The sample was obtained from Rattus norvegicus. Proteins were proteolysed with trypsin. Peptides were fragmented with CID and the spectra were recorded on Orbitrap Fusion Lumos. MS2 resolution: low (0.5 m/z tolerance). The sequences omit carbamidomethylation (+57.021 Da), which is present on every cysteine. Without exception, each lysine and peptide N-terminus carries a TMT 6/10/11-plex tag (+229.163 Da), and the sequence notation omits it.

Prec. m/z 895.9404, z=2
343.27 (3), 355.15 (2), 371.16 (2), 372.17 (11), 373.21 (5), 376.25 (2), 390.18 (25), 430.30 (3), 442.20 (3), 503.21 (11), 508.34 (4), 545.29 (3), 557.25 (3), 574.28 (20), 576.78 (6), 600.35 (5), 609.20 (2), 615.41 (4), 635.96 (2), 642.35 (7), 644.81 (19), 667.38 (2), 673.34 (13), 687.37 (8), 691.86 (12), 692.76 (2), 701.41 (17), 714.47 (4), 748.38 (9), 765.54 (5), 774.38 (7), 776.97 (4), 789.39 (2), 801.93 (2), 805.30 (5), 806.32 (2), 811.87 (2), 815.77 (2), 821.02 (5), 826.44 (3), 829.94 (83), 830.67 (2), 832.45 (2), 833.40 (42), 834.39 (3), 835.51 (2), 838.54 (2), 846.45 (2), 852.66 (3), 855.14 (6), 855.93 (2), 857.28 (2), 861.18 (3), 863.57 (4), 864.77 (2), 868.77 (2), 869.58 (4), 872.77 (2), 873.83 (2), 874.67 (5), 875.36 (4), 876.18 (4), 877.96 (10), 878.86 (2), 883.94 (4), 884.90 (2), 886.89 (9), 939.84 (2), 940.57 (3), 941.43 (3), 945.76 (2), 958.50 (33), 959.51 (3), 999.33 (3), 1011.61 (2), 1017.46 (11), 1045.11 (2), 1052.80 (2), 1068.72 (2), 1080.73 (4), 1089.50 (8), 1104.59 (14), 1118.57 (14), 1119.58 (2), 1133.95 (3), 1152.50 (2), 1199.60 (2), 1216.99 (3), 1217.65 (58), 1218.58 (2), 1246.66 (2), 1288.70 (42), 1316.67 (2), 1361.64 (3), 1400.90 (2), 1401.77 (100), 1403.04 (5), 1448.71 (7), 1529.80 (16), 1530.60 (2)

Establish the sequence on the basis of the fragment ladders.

Precursor m/z 895.9404 at 2+ works out to 1789.866 Da neutral mass.

The y ladder begins at 19.018 (water plus a proton) and is read from the C-terminus:
y(n) 390.18: +371.16 = residues not identified by this step
y(n) 503.21: +113.03 = L/I
y(n) 574.28: +71.07 = A
y(n) 687.37: +113.09 = L/I
y(n) 774.38: +87.01 = S
y(n) 958.50: +184.12 = a gap that fits A + L/I, or P + S (order open)
y(n) 1118.57: +160.07 = C(+57.02)
y(n) 1361.64: +243.07 = a gap that fits D + Q, or E + N, or G + W, or R + S (order open)
y(n) 1448.71: +87.07 = S
What remains between the final y ion and the whole peptide (MH+)? 342.16 = L/I with the terminal +229.16

b series, read from the N-terminus, starting from a proton (1.007):
b1 343.27: +342.26 = L/I with the terminal +229.16
b2 430.30: +87.03 = S
b3 545.29: +114.99 = D
b4 673.34: +128.05 = Q
b5 833.40: +160.06 = C(+57.02)
b7 1017.46: +184.06 = a gap that fits A + L/I, or P + S (order open)
b8 1104.59: +87.13 = S
b9 1217.65: +113.06 = L/I
b10 1288.70: +71.05 = A
b11 1401.77: +113.07 = L/I
b12 1529.80: +128.03 = Q
Whole peptide (MH+, less water) minus the last b ion: 243.06 = a gap that fits D + Q, or E + N, or G + W, or R + S (order open)

Sequence with mass gaps: LSDQC[184.06]SLALQ[243.06]. Mass does not tell L from I, so L stands for either.

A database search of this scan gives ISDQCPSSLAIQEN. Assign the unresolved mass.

PS accounts for the 184.06 gap (calc. 184.085).
EN accounts for the 243.06 gap (calc. 243.086).
Its calculated mass is 1789.872 Da, and the precursor gives 1789.866.

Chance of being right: 0.99
Ion assignments:
1401.77 b11
1217.65 b9
1288.70 b10
833.40 b5
958.50 y9
390.18 y3
574.28 y5
1529.80 b12
1104.59 b8
1118.57 y10
673.34 b4
503.21 y4
1017.46 b7
372.17 y3-H2O
886.89 precursor-H2O++
687.37 y6
774.38 y7
1448.71 y13
834.39 b5 isotope
343.27 b1
430.30 b2
545.29 b3
959.51 y9 isotope
557.25 y5-NH3
940.57 y9-H2O
1361.64 y12
1218.58 b9 isotope
1530.60 b12 isotope
1199.60 b9-H2O
1119.58 y10 isotope